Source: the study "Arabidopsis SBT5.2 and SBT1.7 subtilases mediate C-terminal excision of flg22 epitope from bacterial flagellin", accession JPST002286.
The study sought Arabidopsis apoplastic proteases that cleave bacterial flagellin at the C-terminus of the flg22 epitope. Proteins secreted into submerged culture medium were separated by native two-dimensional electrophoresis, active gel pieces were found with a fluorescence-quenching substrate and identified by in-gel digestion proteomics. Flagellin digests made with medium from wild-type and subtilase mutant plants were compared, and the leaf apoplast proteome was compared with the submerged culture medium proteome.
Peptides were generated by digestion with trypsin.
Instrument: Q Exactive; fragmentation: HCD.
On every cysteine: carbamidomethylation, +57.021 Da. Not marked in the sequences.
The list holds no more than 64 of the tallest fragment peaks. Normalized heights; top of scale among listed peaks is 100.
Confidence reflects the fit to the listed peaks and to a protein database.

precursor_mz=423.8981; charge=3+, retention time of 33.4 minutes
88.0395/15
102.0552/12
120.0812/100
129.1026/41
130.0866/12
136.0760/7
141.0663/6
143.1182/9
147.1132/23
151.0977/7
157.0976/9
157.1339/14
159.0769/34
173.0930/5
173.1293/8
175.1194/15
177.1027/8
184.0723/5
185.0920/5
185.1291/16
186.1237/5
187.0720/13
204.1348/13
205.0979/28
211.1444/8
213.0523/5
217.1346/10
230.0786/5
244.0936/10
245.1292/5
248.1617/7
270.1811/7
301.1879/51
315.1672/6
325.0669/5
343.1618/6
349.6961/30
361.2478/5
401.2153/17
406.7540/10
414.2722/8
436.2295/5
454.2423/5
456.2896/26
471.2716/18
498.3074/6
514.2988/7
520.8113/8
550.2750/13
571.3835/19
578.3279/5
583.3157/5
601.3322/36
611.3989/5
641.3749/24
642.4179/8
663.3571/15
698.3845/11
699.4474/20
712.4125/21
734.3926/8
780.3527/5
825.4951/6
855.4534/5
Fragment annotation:
- y_1 +K, 147.1132
- y_2 +G, 204.1348
- y_3 +P, 301.1879
- y_3^2, 151.0977
- y_4 +L, 414.2722
- y_7^2 +RIE, 406.7540
- y_8^2 +V, 456.2896
- y_9^2 +E, 520.8113
- y_10^2 +D, 578.3279
- b_2 +ND, 230.0786
- y_1-H2O, 129.1026
- y_1-NH3, 130.0866
- y_2-H2O, 186.1237
- b_2-NH3, 213.0523
- D immonium, 88.0395
- E immonium, 102.0552
Proposed peptide: NDEVRIELPGK, 99%
Theoretical neutral mass: 1268.6725 Da
Precursor error: +0.0 ppm
Explained intensity: 28%
Bond coverage: 8 of 10
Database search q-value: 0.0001
Protein: DUF4197 domain-containing protein (PSPTO_1518, Q886Q9)
Observed mass: 1268.672 Da